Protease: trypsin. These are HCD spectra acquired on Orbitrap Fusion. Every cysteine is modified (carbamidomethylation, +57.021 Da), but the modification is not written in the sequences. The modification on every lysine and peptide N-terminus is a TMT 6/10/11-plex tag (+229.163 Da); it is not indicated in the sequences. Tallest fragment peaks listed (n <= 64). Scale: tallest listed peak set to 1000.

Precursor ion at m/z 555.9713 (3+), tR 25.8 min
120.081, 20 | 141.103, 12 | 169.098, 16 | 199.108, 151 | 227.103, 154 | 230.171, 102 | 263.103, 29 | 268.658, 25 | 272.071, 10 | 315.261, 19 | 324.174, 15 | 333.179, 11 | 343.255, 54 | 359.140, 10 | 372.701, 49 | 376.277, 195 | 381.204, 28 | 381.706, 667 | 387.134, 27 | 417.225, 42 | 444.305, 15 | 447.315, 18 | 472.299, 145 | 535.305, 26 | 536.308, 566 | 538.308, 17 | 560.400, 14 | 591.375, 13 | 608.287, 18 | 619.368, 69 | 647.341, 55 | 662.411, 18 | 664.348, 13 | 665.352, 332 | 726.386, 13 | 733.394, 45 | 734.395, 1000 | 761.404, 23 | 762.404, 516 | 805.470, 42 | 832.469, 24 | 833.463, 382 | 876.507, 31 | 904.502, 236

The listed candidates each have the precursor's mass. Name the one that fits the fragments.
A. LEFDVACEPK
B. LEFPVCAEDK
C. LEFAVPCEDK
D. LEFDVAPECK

Answer: D

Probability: 0.99
What each peak is: [(120.081, "imm F"), (141.103, "int(AP-CO)"), (169.098, "int(AP)"), (199.108, "int(PE-CO)"), (227.103, "int(PE)"), (230.171, "intact tag"), (263.103, "int(FD)"), (268.658, "y(2)++"), (315.261, "a(1)"), (324.174, "y(3)-H2O++"), (333.179, "y(3)++"), (343.255, "b(1)"), (372.701, "y(4)-H2O++"), (376.277, "y(1)"), (381.706, "y(4)++"), (387.134, "int(PEC)"), (417.225, "y(5)++"), (444.305, "a(2)"), (472.299, "b(2)"), (536.308, "y(2)"), (591.375, "a(3)"), (619.368, "b(3)"), (647.341, "y(3)-H2O"), (665.352, "y(3)"), (734.395, "b(4)"), (762.404, "y(4)"), (805.470, "a(5)"), (833.463, "b(5)"), (876.507, "a(6)"), (904.502, "b(6)")]